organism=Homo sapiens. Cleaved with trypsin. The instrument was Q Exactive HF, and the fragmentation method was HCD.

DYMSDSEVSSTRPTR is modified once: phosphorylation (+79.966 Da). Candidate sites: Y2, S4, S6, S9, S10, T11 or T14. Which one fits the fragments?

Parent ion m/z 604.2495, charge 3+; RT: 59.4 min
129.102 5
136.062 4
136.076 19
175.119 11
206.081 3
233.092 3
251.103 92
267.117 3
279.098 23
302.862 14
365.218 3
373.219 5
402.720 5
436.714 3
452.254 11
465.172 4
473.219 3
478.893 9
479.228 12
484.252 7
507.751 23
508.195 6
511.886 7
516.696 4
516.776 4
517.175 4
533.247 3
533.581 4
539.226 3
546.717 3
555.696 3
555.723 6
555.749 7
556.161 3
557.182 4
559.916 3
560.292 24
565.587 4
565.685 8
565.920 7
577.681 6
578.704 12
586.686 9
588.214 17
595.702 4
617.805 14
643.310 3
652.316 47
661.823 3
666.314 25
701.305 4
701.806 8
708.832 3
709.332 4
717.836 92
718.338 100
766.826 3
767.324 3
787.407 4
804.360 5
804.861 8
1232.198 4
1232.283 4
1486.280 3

Evidence: b2 at 279.098, y12++ at 701.305 and y13++ at 766.826. Fits S4. Does not fit Y2. The evidence from y10++ at 560.292 and y11++ at 617.805 fits S4 and not S6. Fits S4, not S9: y8++ at 452.254, y10++ at 560.292 and y11++ at 617.805. The modification sits at S4, so the peptide is DYMS(ph)DSEVSSTRPTR.

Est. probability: 99%
Interpreted peaks: 175.119: y1, 373.219: y3, 402.720: y7++, 452.254: y8++, 516.776: y9++, 560.292: y10++, 617.805: y11++, 701.305: y12++, 766.826: y13++, 279.098: b2, 787.407: y7-NH3, 652.316: y12-H3PO4++, 717.836: y13-H3PO4++, 251.103: a2, 136.076: immonium Y, 718.338: y13-H3PO4++ M+1, 767.324: y13++ M+1